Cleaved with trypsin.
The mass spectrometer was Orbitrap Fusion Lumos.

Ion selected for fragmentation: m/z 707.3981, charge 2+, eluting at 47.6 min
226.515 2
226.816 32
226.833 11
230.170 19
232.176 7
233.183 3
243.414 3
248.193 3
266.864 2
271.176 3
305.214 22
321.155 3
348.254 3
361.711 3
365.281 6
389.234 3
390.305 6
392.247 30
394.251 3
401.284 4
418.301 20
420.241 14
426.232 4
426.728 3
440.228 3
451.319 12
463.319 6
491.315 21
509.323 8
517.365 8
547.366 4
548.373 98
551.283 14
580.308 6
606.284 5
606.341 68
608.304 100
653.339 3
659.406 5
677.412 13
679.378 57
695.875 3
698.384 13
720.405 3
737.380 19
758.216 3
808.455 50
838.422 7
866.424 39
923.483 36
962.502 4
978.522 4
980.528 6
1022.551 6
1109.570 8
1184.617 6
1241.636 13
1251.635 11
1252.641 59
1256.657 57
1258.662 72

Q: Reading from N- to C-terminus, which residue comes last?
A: Lysine (K)

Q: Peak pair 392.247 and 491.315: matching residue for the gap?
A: The two peaks differ by 99.068; this matches valine (V), residue mass 99.068.

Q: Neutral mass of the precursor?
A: 1412.782 Da; that is (m/z − 1.00728) times 2.

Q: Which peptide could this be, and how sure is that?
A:
* (tmtpro)-SVN(deam)MEPK(tmtpro) (99%)

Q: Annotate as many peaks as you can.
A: 451.319 = y1, 548.373 = y2, 677.412 = y3, 808.455 = y4, 923.483 = y5, 1022.551 = y6, 392.247 = b1, 491.315 = b2, 606.341 = b3, 737.380 = b4, 866.424 = b5, 659.406 = y3-H2O, 463.319 = a2, 305.214 = cleaved tag

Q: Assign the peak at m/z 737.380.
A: The ion b4 accounts for m/z 737.380: the first 4 residues (SVNM), charge 1+.